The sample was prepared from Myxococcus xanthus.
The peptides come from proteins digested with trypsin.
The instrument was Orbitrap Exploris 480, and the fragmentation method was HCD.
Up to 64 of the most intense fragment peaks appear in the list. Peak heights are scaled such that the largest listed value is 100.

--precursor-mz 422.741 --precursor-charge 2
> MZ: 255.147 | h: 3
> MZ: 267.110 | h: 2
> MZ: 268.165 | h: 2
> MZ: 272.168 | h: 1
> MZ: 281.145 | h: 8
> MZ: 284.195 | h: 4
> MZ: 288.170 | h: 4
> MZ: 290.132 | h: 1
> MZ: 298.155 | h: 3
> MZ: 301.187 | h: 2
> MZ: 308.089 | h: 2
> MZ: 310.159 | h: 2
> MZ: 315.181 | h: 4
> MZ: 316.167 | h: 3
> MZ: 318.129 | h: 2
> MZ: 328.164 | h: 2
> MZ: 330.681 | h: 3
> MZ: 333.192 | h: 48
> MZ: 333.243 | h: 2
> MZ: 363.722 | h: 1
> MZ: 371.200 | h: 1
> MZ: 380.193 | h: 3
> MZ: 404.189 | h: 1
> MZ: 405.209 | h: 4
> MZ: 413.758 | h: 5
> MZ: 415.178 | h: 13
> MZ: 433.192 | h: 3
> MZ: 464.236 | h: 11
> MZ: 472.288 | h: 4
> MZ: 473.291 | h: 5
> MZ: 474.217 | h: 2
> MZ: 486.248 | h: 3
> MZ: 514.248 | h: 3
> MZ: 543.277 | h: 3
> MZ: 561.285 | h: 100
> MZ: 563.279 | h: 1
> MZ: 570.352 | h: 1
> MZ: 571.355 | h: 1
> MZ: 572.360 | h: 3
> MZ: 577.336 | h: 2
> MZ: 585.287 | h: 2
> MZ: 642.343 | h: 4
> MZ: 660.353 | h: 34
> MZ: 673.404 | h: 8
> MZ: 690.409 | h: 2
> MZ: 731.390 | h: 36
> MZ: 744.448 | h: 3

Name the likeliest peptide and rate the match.
IAVPMWK [99%]

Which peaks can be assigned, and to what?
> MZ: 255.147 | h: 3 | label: ?
> MZ: 267.110 | h: 2 | label: ?
> MZ: 268.165 | h: 2 | label: int. AVP
> MZ: 272.168 | h: 1 | label: ?
> MZ: 281.145 | h: 8 | label: y_4++
> MZ: 284.195 | h: 4 | label: b_3
> MZ: 288.170 | h: 4 | label: ?
> MZ: 290.132 | h: 1 | label: int. MW-CO
> MZ: 298.155 | h: 3 | label: ?
> MZ: 301.187 | h: 2 | label: ?
> MZ: 308.089 | h: 2 | label: ?
> MZ: 310.159 | h: 2 | label: ?
> MZ: 315.181 | h: 4 | label: y_2-H2O
> MZ: 316.167 | h: 3 | label: y_2-NH3
> MZ: 318.129 | h: 2 | label: int. MW
> MZ: 328.164 | h: 2 | label: ?
> MZ: 330.681 | h: 3 | label: y_5++
> MZ: 333.192 | h: 48 | label: y_2
> MZ: 333.243 | h: 2 | label: ?
> MZ: 363.722 | h: 1 | label: ?
> MZ: 371.200 | h: 1 | label: ?
> MZ: 380.193 | h: 3 | label: ?
> MZ: 404.189 | h: 1 | label: ?
> MZ: 405.209 | h: 4 | label: ?
> MZ: 413.758 | h: 5 | label: ?
> MZ: 415.178 | h: 13 | label: int. PMW
> MZ: 433.192 | h: 3 | label: ?
> MZ: 464.236 | h: 11 | label: y_3
> MZ: 472.288 | h: 4 | label: ?
> MZ: 473.291 | h: 5 | label: ?
> MZ: 474.217 | h: 2 | label: ?
> MZ: 486.248 | h: 3 | label: ?
> MZ: 514.248 | h: 3 | label: int. VPMW
> MZ: 543.277 | h: 3 | label: y_4-H2O
> MZ: 561.285 | h: 100 | label: y_4
> MZ: 563.279 | h: 1 | label: ?
> MZ: 570.352 | h: 1 | label: ?
> MZ: 571.355 | h: 1 | label: ?
> MZ: 572.360 | h: 3 | label: ?
> MZ: 577.336 | h: 2 | label: ?
> MZ: 585.287 | h: 2 | label: ?
> MZ: 642.343 | h: 4 | label: ?
> MZ: 660.353 | h: 34 | label: y_5
> MZ: 673.404 | h: 8 | label: ?
> MZ: 690.409 | h: 2 | label: ?
> MZ: 731.390 | h: 36 | label: y_6
> MZ: 744.448 | h: 3 | label: ?